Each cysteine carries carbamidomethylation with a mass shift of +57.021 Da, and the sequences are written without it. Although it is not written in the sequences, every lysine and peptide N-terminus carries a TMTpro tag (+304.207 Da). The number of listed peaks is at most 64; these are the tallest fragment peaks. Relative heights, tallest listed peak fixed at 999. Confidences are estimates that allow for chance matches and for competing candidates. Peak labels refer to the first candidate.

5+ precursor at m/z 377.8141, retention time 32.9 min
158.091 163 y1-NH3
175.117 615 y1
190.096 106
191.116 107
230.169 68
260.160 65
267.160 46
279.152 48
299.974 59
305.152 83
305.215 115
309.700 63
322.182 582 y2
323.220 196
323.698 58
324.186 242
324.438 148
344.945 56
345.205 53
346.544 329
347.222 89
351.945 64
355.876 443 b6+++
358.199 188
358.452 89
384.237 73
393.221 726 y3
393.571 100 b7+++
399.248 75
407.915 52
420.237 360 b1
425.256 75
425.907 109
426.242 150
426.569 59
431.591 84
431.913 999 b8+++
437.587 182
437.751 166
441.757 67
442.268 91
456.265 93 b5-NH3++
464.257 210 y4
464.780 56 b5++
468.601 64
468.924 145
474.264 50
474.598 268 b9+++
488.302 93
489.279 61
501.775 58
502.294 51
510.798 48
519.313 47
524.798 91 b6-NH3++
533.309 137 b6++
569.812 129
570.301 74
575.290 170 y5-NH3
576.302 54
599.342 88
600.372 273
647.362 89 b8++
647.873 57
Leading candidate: DRRPVHLDQAAFR
Estimated probability: 0.99
Not ruled out: -
Modified residues: only the fixed ones
Elemental formula: C76[13C]7H134N26[15N]2O22
Matched intensity: 52%
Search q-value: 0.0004
Organism: Homo sapiens
Order taken from the database: R2-V5

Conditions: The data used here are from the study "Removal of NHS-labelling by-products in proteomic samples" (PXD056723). Species in the dataset: Homo sapiens and Bos taurus. Experimental condition: strain: Expi293; material: cell line tryptic peptides; treatment: Tris quench. Digest: trypsin. MS/MS on Orbitrap Ascend, fragmentation by HCD.